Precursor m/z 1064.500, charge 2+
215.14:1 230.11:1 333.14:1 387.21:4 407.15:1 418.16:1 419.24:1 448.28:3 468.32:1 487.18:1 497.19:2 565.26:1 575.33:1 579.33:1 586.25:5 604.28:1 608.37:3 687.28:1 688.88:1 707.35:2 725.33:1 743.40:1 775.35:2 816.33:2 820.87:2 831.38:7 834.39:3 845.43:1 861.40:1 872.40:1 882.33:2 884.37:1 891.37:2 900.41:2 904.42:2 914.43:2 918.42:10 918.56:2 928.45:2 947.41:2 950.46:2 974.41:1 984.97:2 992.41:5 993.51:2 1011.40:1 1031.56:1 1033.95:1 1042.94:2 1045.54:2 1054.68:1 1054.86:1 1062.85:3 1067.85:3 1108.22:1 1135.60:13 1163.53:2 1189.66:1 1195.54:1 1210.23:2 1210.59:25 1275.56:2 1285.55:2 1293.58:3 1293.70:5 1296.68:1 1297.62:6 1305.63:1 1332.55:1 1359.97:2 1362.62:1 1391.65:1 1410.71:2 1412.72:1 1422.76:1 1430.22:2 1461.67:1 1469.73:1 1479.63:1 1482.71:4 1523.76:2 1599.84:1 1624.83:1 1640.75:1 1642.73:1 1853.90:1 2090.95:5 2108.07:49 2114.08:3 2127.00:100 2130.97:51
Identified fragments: 1210.59 -> y10 | 1297.62 -> y11 | 1410.71 -> y12 | 418.16 -> b4 | 831.38 -> b8 | 918.42 -> b9 | 1482.71 -> b14 | 1642.73 -> b15 | 487.18 -> b5-H2O | 586.25 -> b6-H2O | 900.41 -> b9-H2O
Best hit: (cam)-SEGSSVNLSPPLEQC(cam)VPDR
Est. probability: 0.35
Other candidates: none
Measured neutral mass: 2126.985 Da

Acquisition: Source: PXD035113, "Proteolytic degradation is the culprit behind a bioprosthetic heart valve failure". Source organism: Homo sapiens. Protein digestion was performed with trypsin. The instrument in this experiment was maXis.